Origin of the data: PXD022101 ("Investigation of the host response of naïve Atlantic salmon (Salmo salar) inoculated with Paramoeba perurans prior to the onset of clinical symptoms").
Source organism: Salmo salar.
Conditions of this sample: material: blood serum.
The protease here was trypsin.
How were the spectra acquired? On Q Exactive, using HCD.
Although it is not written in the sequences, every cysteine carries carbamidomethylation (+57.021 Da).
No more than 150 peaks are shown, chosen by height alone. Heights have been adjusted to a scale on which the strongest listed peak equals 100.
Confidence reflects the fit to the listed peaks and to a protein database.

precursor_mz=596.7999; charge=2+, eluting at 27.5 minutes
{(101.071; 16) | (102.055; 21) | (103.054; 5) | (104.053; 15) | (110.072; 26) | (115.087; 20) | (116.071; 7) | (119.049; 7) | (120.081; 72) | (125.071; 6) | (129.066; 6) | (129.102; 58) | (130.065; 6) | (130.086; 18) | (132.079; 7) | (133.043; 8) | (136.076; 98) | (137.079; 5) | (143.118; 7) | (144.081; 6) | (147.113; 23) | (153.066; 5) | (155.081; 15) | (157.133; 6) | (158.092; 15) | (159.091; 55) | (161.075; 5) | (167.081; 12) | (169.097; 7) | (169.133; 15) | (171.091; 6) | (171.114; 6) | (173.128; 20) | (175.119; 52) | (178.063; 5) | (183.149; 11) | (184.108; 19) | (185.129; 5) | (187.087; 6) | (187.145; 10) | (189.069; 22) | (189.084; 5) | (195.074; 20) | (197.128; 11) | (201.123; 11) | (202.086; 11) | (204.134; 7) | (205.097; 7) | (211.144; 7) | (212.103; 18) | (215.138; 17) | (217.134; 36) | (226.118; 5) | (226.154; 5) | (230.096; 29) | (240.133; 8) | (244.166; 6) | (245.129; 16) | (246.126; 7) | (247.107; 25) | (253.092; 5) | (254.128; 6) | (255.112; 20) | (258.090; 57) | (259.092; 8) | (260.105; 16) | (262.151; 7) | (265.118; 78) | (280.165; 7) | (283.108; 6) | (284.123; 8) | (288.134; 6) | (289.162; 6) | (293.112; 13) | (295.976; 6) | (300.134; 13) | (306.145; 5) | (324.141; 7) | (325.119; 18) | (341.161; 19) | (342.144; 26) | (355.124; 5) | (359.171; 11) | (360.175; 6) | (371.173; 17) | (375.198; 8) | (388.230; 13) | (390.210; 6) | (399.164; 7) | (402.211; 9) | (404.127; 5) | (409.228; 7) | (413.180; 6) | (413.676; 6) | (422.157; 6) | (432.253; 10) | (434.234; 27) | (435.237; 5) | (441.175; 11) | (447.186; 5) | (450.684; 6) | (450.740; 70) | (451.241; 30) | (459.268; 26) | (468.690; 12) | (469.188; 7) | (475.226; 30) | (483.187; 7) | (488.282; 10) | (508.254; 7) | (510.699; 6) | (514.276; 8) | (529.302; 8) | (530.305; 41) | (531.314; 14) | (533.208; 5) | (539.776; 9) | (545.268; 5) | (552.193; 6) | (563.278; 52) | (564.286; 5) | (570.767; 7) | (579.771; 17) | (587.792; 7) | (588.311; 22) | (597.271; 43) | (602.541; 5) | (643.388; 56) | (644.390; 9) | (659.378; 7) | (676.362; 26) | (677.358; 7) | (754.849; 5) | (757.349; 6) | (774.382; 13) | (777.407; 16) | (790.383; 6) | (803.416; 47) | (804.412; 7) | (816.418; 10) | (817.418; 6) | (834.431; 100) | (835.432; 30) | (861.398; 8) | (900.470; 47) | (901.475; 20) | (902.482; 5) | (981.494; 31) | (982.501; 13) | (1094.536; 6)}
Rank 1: NPFGTIEATSR
Assignment confidence: secure, 99%
Modifications: none
Chemical formula: C51H81N15O18
Monoisotopic mass: 1191.5884 Da
Precursor mass error: -2.6 ppm
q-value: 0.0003
Precursor neutral mass: 1191.585 Da
Order not fixed by the main ion series: A8-T9
Peaks accounted for:
| m/z | ion |
|---|---|
| 102.055 | imm E |
| 120.081 | imm F |
| 158.092 | y1-NH3 |
| 175.119 | y1 |
| 184.108 | a2 |
| 195.074 | b2-NH3 |
| 212.103 | b2 |
| 262.151 | y2 |
| 288.134 | internal FGT-H2O |
| 306.145 | internal FGT |
| 341.161 | b3-H2O |
| 342.144 | b3-NH3 |
| 359.171 | b3 |
| 360.175 | b3 iso1 |
| 399.164 | b4-NH3 |
| 434.234 | y4 |
| 435.237 | y4 iso1 |
| 539.776 | y10++ |
| 545.268 | y5-H2O |
| 563.278 | y5 |
| 564.286 | y5 iso1 |
| 587.792 | precursor-H2O++ |
| 676.362 | y6 |
| 777.407 | y7 |
| 816.418 | y8-H2O |
| 817.418 | y8-H2O iso1 |
| 834.431 | y8 |
| 835.432 | y8 iso1 |
| 981.494 | y9 |
| 982.501 | y9 iso1 |